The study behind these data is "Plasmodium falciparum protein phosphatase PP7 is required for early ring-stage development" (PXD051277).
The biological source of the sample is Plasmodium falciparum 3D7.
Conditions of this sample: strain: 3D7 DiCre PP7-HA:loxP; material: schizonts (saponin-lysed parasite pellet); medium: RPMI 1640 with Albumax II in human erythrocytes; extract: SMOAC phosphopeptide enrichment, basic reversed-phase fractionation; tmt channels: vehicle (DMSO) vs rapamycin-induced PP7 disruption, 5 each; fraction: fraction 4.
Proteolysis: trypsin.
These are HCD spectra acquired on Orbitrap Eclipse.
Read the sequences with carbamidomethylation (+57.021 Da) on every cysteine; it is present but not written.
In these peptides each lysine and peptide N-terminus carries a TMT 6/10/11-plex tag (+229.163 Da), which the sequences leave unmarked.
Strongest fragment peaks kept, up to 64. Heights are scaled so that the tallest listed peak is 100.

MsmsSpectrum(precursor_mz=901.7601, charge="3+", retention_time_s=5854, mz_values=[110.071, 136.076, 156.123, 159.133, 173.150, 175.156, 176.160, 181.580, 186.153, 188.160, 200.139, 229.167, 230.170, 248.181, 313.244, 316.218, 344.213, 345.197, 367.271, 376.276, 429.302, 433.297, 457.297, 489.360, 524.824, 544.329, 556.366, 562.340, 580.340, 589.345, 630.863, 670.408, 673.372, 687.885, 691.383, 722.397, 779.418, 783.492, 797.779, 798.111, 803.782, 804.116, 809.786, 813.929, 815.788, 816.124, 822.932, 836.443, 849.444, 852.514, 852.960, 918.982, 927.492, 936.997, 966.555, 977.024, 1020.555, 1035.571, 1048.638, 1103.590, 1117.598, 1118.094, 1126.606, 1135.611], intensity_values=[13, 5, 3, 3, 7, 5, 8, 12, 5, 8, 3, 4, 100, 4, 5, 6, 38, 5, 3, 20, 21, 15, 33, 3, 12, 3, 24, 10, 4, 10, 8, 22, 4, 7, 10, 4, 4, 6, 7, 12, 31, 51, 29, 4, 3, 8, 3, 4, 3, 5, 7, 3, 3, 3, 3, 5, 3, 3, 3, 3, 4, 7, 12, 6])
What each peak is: whole tag = 230.17 | a1 = 316.22 | b1 = 344.21 | y1 = 376.28 | a2 = 429.30 | y2 = 433.30 | b2 = 457.30 | y5++ = 524.82 | y3-H2O = 544.33 | b3 = 556.37 | y3 = 562.34 | y6-H2O++ = 580.34 | y6++ = 589.35 | y7-H3PO4++ = 630.86 | b4 = 670.41 | y4-H2O = 673.37 | y8-H3PO4++ = 687.89 | y4 = 691.38 | b5 = 783.49 | b6-H3PO4 = 852.51 | b7-H3PO4 = 966.56 | y5 = 1048.64
Plausible peptides:
- NIVNLS[Phospho]NS[Phospho]NT[Phospho]EKEEGK, near certain, 98%
Modifications: phosphorylation on S6, phosphorylation on S8 and phosphorylation on T10; Elemental formula: C96[13C]12H185N25[15N]3O45P3; Error: +0.4 ppm; Share of listed intensity explained: 53%; From protein: C2 domain-containing protein (PF3D7_1243900, Q8I4Z1); Protein's organism: Plasmodium falciparum; Neutral mass: 2702.258 Da; Residues whose order the peaks leave open: S6-T10